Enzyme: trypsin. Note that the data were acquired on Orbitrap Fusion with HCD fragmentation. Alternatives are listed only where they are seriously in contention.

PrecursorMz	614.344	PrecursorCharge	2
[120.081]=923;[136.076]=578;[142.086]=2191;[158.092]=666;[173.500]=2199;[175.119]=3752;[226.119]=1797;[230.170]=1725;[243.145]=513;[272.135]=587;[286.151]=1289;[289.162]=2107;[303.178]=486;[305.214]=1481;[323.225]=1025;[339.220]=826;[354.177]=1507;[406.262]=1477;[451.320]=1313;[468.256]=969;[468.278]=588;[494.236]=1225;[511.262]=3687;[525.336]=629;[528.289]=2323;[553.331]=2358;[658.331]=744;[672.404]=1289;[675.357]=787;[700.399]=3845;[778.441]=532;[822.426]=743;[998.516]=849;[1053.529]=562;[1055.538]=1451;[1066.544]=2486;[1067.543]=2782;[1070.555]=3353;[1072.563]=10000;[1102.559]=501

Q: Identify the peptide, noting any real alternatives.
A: (+304.21)-TFFPQQR
Probability: 98%

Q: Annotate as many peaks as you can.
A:
700.399 b3
175.119 y1
511.262 y4-NH3
553.331 b2
528.289 y4
354.177 PQQ internal
305.214 intact tag
406.262 b1
286.151 y2-NH3
672.404 a3
120.081 immonium F
675.357 y5
658.331 y5-NH3
822.426 y6
158.092 y1-NH3
525.336 a2
303.178 y2